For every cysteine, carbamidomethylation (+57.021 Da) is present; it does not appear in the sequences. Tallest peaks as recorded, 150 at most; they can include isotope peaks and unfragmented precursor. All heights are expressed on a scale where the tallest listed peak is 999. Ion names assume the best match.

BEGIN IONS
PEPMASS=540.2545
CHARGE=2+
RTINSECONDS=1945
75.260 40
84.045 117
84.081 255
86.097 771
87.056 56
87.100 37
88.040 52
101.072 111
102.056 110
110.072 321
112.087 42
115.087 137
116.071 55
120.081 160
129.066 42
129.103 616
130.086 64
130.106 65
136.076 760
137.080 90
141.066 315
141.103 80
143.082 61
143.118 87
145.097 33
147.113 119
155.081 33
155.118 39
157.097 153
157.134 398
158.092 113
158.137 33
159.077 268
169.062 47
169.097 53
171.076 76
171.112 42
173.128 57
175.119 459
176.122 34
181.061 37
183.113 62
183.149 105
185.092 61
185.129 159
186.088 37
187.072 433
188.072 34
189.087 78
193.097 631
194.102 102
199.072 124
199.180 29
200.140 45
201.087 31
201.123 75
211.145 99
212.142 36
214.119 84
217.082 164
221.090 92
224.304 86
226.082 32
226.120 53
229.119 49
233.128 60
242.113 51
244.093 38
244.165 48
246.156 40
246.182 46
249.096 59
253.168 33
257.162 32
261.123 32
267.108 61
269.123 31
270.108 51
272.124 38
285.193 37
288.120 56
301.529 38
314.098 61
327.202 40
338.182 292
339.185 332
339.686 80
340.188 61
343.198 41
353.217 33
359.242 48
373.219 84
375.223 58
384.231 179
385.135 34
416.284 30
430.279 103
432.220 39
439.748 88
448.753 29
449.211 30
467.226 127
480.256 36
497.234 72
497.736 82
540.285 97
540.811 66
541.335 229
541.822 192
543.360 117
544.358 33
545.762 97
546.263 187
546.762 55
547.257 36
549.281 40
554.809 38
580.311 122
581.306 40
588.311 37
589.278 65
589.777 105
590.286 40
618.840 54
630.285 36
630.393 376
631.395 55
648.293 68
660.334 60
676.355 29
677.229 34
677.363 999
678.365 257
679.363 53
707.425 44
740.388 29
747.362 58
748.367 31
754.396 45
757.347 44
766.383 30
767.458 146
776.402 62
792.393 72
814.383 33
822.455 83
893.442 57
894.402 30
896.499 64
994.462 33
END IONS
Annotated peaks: 175.119: y1; 338.182: y2; 467.226: y3; 580.311: y4; 677.363: y5; 339.185: y5++; 792.393: y6; 893.442: y7; 187.072: b2; 288.120: b3; 158.092: y1-NH3; 449.211: y3-H2O; 660.334: y5-NH3; 169.062: b2-H2O; 270.108: b3-H2O; 385.135: b4-H2O; 159.077: a2; 340.188: internal PLE; 84.045: E-H2O immonium; 86.097: L/I immonium; 88.040: D immonium; 102.056: E immonium; 112.087: R-NH3 immonium; 136.076: Y immonium; 87.100: L/I immonium iso1; 137.080: Y immonium iso1; 176.122: y1 iso1; 188.072: b2 iso1; 339.686: y5++ iso1; 678.365: y5 iso1; 679.363: y5 iso2
Sequence: ADTDPLEYR
Confidence: 99%
Chemical formula: C46H70N12O18 | Theoretical neutral mass: 1078.4931 Da | Precursor mass error: +1.2 ppm | Matched intensity: 37% | Observed mass: 1078.494 Da | Cleavage: one end was not made by the enzyme

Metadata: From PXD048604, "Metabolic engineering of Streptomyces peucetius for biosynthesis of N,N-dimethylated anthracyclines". The sample derives from Streptomyces peucetius subsp. caesius. Protease for the digest: trypsin. Fragmentation by HCD; spectra measured on Q Exactive HF.